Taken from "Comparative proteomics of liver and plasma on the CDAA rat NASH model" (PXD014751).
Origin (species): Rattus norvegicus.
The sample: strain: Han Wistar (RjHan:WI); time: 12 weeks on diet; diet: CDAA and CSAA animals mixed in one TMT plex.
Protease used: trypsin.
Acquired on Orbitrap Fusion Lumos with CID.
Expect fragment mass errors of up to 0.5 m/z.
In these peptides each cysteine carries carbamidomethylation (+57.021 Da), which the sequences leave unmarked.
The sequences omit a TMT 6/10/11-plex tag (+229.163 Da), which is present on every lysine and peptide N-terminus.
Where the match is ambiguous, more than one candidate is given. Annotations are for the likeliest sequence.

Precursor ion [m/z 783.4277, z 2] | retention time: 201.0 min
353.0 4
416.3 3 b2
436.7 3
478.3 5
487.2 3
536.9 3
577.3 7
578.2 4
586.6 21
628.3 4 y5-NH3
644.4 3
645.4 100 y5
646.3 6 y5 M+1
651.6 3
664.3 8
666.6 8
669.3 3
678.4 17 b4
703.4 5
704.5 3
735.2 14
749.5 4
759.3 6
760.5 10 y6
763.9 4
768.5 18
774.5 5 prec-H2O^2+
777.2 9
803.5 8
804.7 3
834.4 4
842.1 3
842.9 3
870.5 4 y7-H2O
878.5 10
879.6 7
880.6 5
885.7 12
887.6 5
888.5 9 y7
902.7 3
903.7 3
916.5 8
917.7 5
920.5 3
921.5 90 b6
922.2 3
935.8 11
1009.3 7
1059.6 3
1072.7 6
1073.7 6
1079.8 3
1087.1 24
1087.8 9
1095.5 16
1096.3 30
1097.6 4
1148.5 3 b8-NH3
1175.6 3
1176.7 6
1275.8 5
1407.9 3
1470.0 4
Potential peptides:
#1 SVFDQDPFLLR (probable)
Modified residues: only the fixed ones; Calculated mass: 1564.8452 Da; Mass error: -2.8 ppm; Cleavages seen: 4 of 10; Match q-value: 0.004; Order not shown by the fragments: S1-V2, F3-D4, P7-R11